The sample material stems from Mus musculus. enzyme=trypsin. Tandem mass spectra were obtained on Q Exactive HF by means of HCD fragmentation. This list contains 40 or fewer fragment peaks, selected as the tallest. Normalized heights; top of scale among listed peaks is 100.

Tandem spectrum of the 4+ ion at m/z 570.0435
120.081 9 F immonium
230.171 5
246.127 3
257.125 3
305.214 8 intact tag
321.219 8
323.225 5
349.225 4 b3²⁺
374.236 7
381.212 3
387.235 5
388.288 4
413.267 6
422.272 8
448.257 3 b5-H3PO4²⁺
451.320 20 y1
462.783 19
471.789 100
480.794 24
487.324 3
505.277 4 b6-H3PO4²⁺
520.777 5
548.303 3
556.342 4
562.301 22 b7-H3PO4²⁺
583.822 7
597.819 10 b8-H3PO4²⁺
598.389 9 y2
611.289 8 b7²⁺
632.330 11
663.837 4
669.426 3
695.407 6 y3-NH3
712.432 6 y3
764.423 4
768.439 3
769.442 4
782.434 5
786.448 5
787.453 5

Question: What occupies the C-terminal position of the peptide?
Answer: Lysine [K].

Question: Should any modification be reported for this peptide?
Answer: The answer is yes: a TMTpro tag on the N-terminus, phosphorylation on S4, carbamidomethylation on C9 and a TMTpro tag on K13.

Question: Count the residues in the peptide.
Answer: 13 residues in total.

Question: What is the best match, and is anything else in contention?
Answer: [TMTpro]-RVHS[Phospho]ENNAC[Carbamidomethyl]INFK[TMTpro] - very high, 99%

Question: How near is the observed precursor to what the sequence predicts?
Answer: Calculation gives m/z 570.0418, hence an error of +2.9 ppm.

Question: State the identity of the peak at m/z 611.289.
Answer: m/z 611.289 represents b7²⁺, namely the first 7 residues (RVHSENN), charge 2+.